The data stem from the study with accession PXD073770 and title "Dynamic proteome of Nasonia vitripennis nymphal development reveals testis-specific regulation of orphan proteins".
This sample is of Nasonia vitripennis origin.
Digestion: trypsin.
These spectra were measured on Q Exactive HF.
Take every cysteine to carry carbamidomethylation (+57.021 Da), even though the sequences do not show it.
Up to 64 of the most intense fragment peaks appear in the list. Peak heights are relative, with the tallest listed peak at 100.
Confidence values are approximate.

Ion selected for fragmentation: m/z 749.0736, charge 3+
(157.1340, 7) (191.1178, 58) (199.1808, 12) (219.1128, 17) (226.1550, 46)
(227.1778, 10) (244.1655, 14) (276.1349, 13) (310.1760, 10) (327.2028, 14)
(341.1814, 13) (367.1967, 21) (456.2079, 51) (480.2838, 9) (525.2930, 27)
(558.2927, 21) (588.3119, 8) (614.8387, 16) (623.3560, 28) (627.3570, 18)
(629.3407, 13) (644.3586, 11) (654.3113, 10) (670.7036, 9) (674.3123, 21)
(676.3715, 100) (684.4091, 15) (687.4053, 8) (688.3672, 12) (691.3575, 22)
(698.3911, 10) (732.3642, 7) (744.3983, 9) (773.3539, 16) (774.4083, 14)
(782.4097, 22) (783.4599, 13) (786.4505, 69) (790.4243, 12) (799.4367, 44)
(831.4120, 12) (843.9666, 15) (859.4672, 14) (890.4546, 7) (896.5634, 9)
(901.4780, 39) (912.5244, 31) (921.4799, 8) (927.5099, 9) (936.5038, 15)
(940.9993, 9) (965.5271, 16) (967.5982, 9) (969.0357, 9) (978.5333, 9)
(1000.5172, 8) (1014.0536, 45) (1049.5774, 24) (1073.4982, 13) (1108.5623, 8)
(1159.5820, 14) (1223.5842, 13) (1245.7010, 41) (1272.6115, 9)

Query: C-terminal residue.
The residue is lysine (K).

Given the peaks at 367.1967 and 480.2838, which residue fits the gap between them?
A difference of 113.0871 is observed; it matches leucine or isoleucine (L/I), residue mass 113.0841.

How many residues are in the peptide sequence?
It has 20 residues.

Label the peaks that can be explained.
310.18: y2 +YK | 367.20: y3 +G | 480.28: y4 +I | 627.36: y5 +F | 698.39: y6 +A | 799.44: y7 +T | 912.52: y8 +L | 1049.58: y9 +H | 525.29: y9(2+) | 1245.70: y11 +PV | 623.36: y11(2+) | 687.41: y12(2+) +K | 786.45: y14(2+) +PT | 843.97: y15(2+) +D | 901.48: y16(2+) +D | 965.53: y17(2+) +K | 1014.05: y18(2+) +P | 676.37: y18(3+) | 219.11: b2 +AF | 674.31: b6 | 1000.52: b9 +PTK | 774.41: b14(2+) | 341.18: y6-NH3(2+) | 782.41: y7-NH3 | 614.84: y11-NH3(2+) | 191.12: a2 | 226.16: internal-PK | 327.20: internal-PTK | 456.21: internal-PKDD | 654.31: internal-PKDDPT

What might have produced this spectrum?
1) AFPKDDPTKPVHLTAFIGYK (confidence 0.99)